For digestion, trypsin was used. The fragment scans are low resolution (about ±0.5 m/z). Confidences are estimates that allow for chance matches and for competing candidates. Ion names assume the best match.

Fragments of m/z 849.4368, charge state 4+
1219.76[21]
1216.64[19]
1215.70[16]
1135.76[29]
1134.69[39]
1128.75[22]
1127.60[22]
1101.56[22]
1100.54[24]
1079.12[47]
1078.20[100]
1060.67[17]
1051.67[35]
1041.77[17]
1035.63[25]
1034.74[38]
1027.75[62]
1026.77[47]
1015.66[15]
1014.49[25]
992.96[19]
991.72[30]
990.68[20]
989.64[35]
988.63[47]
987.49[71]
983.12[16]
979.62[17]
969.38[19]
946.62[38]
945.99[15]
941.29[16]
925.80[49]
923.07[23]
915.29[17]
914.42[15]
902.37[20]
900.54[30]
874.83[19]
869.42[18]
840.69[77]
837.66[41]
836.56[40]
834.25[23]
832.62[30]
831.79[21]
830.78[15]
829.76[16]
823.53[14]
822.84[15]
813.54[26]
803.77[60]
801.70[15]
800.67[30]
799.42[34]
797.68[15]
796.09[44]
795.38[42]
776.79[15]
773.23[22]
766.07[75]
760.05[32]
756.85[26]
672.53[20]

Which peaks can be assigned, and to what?
799.42 (y6), 900.54 (y7), 987.49 (y8), 1100.54 (y9), 1215.70 (y10), 672.53 (y11(2+)), 1034.74 (y18(2+)), 1078.20 (y19(2+)), 1134.69 (y20(2+)), 1219.76 (y22(2+)), 1014.49 (b10), 1127.60 (b11), 776.79 (b15(2+)), 925.80 (b18(2+)), 1026.77 (b20(2+)), 766.07 (b22(3+)), 803.77 (b23(3+)), 969.38 (b19(2+) or y8-18), 988.63 (y8 M+1), 1015.66 (b10 M+1)

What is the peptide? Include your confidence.
TDVDKTILAGLLSSHNALSDKDLSTYMFNPK
Confidence in the match: 99%

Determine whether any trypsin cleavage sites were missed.
Missed sites: 2, after K5 and K21.

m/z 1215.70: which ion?
m/z 1215.70 is identified as y10, representing the last 10 residues (DLSTYMFNPK), charge 1+.

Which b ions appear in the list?
b10, b11, b15, b18, b20, b22 and b23.

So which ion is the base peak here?
m/z 1078.20 is y19(2+): the last 19 residues (SSHNALSDKDLSTYMFNPK), charge 2+.